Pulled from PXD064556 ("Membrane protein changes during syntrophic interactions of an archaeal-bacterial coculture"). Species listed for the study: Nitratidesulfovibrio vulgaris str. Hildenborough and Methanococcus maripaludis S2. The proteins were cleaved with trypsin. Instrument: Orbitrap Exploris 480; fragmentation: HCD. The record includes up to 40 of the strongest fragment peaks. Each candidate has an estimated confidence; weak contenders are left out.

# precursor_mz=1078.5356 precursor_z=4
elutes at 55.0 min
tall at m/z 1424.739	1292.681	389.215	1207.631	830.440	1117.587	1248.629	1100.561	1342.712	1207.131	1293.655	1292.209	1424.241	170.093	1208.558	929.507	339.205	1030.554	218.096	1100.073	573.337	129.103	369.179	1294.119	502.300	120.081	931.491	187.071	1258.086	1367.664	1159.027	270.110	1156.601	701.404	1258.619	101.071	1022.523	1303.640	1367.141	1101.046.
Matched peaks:
ion	m/z
a1+	101.07
immonium F	120.08
y1-H2O+	129.10
y3+	389.22
y4+	502.30
y5+	573.34
y7+	830.44
y8+	929.51
b8+	931.49
y9+	1030.55
y10-NH3+	1100.56
y10+	1117.59
y11+	1248.63
Proposed peptide: QLKEDGFIFVDNGNEETPSKFPEISQIMSTVEQALNQK
Probability correct: 65%
Lower-ranked matches: QLKEDGFIFVDNGNEETPSKFPEISQIMSTVEQAINQK 25%
The I/L forms fit the peaks equally well.
Neutral mass: 4310.113 Da